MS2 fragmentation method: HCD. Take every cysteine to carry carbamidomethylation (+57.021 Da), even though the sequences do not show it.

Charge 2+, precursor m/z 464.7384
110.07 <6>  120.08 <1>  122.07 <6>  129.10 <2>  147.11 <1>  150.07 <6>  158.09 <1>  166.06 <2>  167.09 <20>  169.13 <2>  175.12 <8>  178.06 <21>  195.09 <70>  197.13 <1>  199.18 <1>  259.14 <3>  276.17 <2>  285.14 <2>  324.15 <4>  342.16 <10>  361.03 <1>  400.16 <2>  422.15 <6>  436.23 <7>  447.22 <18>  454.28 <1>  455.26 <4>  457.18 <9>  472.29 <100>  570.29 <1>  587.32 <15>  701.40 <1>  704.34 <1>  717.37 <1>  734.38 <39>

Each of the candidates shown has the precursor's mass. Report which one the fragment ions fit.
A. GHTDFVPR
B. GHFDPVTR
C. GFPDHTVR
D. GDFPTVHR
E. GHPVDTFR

Candidate B: GHFDPVTR. Ion types: b and y; matched: 4 for A, 9 for B, 2 for C, 2 for D and 4 for E.

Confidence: 99%
Annotation:
ion	m/z
Imm-H	110.07
Imm-F	120.08
y1-NH3	158.09
a2	167.09
int. PV-CO	169.13
y1	175.12
b2	195.09
int. PV	197.13
y2-NH3	259.14
y2	276.17
int. HF	285.14
b3-H2O	324.15
b3	342.16
int. HFD	400.16
y7 2+	436.23
y4-H2O	454.28
y4-NH3	455.26
b4	457.18
y4	472.29
y5-NH3	570.29
y5	587.32
y6	734.38